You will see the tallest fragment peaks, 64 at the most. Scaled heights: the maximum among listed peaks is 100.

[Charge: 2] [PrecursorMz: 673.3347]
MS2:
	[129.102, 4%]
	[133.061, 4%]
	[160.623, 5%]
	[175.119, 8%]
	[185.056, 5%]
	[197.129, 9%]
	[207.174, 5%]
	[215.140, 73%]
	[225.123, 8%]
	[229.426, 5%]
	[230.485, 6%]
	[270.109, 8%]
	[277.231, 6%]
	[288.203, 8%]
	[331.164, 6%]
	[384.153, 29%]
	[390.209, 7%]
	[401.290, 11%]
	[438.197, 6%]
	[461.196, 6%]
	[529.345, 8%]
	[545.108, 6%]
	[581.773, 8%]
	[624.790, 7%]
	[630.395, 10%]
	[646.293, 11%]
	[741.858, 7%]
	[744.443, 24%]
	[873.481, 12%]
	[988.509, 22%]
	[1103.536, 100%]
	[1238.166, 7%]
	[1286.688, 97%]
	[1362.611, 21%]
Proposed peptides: {"EIDDENTQILR": "99%"}
Share of listed intensity explained: 51%
Bonds covered: 9 of 10
Protein: Uncharacterized protein LOC113509057 (LOC113509057, A0A7E5X620)
Location: 145-155
Neutral mass: 1344.655 Da
Residues the ladder does not order: E1-I2
Fragment ions: 175.119: y(1); 288.203: y(2); 401.290: y(3); 529.345: y(4); 630.395: y(5); 744.443: y(6); 873.481: y(7); 988.509: y(8); 1103.536: y(9); 225.123: b(2)-H2O; 215.140: a(2)

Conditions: Species in the dataset: Spodoptera frugiperda and Trichoplusia ni. Sample details: strain: High Five; material: cells; extract: tryptic peptides, high pH reversed-phase prefractionated; method: MaxQuant Andromeda peak list, HCD FTMS. Proteolysis: trypsin. Fragments with a clear isotope pattern were recalculated as singly charged ions.